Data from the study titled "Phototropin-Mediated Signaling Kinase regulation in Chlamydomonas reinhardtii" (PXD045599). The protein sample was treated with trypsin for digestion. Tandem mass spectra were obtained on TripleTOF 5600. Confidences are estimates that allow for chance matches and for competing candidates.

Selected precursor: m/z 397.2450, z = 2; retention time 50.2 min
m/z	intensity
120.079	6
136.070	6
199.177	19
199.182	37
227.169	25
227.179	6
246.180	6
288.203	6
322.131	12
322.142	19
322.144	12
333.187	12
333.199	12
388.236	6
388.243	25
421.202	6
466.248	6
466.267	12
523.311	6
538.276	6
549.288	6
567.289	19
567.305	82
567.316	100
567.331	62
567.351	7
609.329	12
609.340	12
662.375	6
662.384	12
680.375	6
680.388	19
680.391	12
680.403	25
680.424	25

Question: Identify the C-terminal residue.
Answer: Residue: lysine (K).

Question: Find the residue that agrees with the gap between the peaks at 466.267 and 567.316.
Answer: The interval measures 101.049 and matches threonine (T), residue mass 101.048.

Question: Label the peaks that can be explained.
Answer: 246.180 (y2 +VK) | 466.267 (y4 +GY) | 567.316 (y5 +T) | 680.403 (y6 +L) | 227.179 (b2 +IL) | 662.384 (y6-H2O) | 199.182 (a2) | 388.236 (prec-H2O^2) | 322.142 (TGY internal)

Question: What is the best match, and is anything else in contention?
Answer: ILTGYVK (prob. 95%)

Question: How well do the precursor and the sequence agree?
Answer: Calculated m/z: 397.2445; error: +1.1 ppm.

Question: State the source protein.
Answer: Small ribosomal subunit protein uS17 N-terminal domain-containing protein (CHLRE_12g514500v5, A8JHC3), residues 70 to 76.

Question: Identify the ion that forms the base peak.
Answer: Peak at m/z 567.316, assigned y5: the last 5 residues (TGYVK), charge 1+.

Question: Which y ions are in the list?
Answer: y2, y4, y5 and y6.